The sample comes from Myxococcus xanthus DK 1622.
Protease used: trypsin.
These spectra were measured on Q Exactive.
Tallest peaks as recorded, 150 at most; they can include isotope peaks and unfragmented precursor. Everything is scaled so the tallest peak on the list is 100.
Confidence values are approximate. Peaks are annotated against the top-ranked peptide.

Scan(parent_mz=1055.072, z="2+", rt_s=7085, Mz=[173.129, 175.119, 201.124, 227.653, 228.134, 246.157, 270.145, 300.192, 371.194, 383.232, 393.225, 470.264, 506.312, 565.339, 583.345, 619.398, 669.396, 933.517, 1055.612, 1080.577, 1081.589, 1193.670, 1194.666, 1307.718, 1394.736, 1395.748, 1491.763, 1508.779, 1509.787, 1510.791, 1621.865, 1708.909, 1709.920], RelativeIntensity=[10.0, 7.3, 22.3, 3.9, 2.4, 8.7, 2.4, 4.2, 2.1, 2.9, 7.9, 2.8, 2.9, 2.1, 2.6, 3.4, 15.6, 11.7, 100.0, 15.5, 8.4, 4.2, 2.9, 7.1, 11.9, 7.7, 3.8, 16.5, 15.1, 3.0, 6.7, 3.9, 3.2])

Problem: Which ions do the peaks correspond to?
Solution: 175.119 y(1) +R, 246.157 y(2) +A, 393.225 y(3) +F, 506.312 y(4) +L, 619.398 y(5) +L, 933.517 y(8) +NAE, 1080.577 y(9) +F, 1193.670 y(10) +L, 1307.718 y(11) +N, 1394.736 y(12) +S, 1508.779 y(13) +N, 1621.865 y(14) +L, 1708.909 y(15) +S, 201.124 b(2) +SL, 300.192 b(3) +V, 1491.763 y(13)-NH3, 383.232 b(4)-H2O, 470.264 b(5)-H2O, 583.345 b(6)-H2O, 173.129 a(2), 228.134 LN internal, 1081.589 y(9)+i, 1194.666 y(10)+i, 1395.748 y(12)+i, 1509.787 y(13)+i, 1510.791 y(13)+2i, 1709.920 y(15)+i

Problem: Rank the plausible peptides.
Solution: SLVTSLNSNLFNAELLFAR
Assignment confidence: 0.99

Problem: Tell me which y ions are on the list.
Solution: y1, y2, y3, y4, y5, y8, y9, y10, y11, y12, y13, y14 and y15.

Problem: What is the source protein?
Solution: TonB-dependent receptor (MXAN_6044, Q1CZJ4), residues 316 to 334.

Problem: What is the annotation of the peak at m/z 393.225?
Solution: The peak at m/z 393.225 is y(3): the last 3 residues (FAR), charge 1+.

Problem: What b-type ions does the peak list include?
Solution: b2 and b3.